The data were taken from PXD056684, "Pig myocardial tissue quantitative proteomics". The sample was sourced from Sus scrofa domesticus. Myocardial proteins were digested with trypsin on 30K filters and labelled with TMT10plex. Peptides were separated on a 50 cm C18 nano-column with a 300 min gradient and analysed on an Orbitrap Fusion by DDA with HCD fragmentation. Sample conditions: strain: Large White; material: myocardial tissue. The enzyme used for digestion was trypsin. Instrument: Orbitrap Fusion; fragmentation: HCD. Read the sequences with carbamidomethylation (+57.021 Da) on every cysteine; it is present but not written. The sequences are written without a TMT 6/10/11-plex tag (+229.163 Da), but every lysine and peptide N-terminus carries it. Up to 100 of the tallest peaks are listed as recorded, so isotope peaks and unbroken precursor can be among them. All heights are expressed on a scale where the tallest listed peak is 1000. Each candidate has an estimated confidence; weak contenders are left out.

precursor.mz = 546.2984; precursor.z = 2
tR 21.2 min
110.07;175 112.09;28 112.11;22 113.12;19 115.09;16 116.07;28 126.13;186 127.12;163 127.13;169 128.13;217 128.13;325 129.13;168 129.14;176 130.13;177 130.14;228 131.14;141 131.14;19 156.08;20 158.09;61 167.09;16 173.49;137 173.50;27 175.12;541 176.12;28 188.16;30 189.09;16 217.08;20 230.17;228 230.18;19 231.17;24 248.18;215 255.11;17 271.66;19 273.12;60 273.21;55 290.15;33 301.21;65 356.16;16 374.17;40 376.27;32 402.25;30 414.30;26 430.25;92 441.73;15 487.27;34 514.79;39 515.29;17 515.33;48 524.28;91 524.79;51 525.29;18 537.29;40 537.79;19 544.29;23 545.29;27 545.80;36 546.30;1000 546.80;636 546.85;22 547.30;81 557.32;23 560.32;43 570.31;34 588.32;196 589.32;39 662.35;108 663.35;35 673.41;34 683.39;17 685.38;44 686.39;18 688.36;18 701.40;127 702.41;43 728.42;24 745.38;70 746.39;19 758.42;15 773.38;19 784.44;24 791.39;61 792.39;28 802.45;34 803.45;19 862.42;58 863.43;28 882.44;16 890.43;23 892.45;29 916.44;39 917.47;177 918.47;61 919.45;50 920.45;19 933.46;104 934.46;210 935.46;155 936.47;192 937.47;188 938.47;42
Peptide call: AEGTLTDR (0.99)
Modified residues: only the fixed ones
Calculated mass: 1090.5821 Da
Cleavages seen: 7 of 7
Neutral mass: 1090.582 Da
Ions assigned: y1 at 175.12 | y2 at 290.15 | y6 at 662.35 | y7 at 791.39 | b1 at 301.21 | b2 at 430.25 | b3 at 487.27 | b4 at 588.32 | b5 at 701.40 | b6 at 802.45 | b7 at 917.47 | y1-17 at 158.09 | y2-17 at 273.12 | y3-17 at 374.17 | y7-18 at 773.38 | b4-18 at 570.31 | b5-18 at 683.39 | b6-18 at 784.44 | a1 at 273.21 | a2 at 402.25 | a4 at 560.32 | a5 at 673.41 | p-18^2+ at 537.29 | p^2+ at 546.30 | TD-28 internal at 189.09 | TD internal at 217.08 | imm. R-17 at 112.09 | intact tag at 230.17 | tag reporter at 126.13 | tag reporter at 127.12 | tag reporter at 127.13 | tag reporter at 128.13 | tag reporter at 128.13 | tag reporter at 129.13 | tag reporter at 129.14 | tag reporter at 130.13 | tag reporter at 130.14 | tag reporter at 131.14 | tag reporter at 131.14 | y1 M+1 at 176.12 | intact tag M+1 at 231.17 | p-18^2+ M+1 at 537.79 | p^2+ M+1 at 546.80 | p^2+ M+2 at 547.30 | b4 M+1 at 589.32 | y6 M+1 at 663.35 | b5 M+1 at 702.41 | y7 M+1 at 792.39 | b6 M+1 at 803.45 | b7 M+1 at 918.47